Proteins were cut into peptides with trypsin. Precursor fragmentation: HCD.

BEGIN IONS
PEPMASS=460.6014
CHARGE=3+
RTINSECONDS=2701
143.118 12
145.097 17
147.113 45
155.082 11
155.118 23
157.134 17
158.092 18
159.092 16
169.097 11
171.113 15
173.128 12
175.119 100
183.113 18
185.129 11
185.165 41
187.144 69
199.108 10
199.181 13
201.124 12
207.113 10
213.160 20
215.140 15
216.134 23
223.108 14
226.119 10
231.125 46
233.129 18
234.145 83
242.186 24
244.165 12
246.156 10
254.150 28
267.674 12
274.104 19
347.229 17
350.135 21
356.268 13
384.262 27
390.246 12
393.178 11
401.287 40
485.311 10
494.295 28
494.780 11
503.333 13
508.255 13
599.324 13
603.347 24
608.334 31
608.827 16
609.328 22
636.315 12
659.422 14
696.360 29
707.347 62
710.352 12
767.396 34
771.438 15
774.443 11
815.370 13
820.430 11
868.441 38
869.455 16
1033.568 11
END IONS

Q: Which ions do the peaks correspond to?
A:
  147.11 y(1)
  183.11 b(2)-NH3
  216.13 y(2)-H2O
  234.15 y(2)
  254.15 b(3)-NH3
  274.10 internal ASD
  347.23 y(3)
  350.14 internal SDF
  356.27 a(4)
  384.26 b(4)
  494.30 y(4)
  608.83 b(12)-NH3²⁺
  609.33 y(5)
  696.36 y(6)
  767.40 y(7)
  868.44 y(8)
  1033.57 b(10)

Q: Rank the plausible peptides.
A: KAALKTASDFISK
Assignment confidence: firm
Other contenders: -